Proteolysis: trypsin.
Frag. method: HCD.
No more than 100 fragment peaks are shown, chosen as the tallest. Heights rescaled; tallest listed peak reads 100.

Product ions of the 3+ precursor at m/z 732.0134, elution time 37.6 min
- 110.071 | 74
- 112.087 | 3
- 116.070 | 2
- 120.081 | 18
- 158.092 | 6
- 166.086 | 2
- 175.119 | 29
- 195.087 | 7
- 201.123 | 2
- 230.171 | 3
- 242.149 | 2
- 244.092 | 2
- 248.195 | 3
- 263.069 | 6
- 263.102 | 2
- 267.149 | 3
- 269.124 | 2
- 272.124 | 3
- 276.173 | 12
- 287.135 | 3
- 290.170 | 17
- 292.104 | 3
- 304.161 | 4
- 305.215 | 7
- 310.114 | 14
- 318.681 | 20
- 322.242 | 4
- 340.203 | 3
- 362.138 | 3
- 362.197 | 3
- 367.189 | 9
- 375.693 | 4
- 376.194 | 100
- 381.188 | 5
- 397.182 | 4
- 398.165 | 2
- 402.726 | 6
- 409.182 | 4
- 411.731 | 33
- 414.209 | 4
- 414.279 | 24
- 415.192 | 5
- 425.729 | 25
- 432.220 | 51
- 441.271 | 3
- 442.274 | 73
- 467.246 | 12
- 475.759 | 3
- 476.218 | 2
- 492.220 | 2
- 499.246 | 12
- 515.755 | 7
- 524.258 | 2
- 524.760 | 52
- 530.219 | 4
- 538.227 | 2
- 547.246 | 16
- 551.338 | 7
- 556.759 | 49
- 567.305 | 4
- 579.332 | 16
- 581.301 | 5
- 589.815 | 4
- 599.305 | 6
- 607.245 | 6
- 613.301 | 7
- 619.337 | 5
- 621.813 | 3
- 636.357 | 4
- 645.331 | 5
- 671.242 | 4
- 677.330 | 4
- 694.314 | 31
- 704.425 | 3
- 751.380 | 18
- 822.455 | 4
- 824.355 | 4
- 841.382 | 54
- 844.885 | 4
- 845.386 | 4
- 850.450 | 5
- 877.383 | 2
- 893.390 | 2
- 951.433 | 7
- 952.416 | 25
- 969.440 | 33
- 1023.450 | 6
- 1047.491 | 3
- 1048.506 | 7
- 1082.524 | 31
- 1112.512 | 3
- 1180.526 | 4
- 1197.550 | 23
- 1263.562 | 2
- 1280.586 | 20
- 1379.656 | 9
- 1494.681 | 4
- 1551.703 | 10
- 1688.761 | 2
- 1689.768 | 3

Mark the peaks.
mz,ion
175.12,y1
304.16,y2
432.22,y3
547.25,y4
694.31,y5
841.38,y6
969.44,y7
1082.52,y8
1197.55,y9
442.27,b1
579.33,b2
290.17,b2^2
636.36,b3
318.68,b3^2
751.38,b4
376.19,b4^2
850.45,b5
425.73,b5^2
499.25,b6^2
1112.51,b7
556.76,b7^2
613.30,b8^2
677.33,b9^2
158.09,y1-NH3
287.14,y2-NH3
414.21,y3-H2O
415.19,y3-NH3
530.22,y4-NH3
824.36,y6-NH3
951.43,y7-H2O
952.42,y7-NH3
476.22,y7-H2O^2
1180.53,y9-NH3
1280.59,y10-CH4SO
1379.66,y11-CH4SO
1494.68,y12-CH4SO
1551.70,y13-CH4SO
1688.76,y14-CH4SO
367.19,b4-H2O^2
1048.51,b7-CH4SO
414.28,a1
551.34,a2
822.46,a5
195.09,internal HG
242.15,internal LQ
244.09,internal DQ
263.07,internal M[Oxidation]D
263.10,internal FD
272.12,internal GDV
310.11,internal HGD
362.14,internal DVM[Oxidation]
409.18,internal HGDV
538.23,internal QFFD
110.07,immonium H
112.09,immonium R-NH3
120.08,immonium F
305.22,intact tag
1689.77,y14-CH4SO+i

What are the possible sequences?
[TMTpro]-HHGDVM[Oxidation]DLQFFDQER (almost certain)

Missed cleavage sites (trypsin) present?
None present.

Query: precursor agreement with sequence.
The calculated m/z equals 732.0151; accordingly, the error equals -2.3 ppm.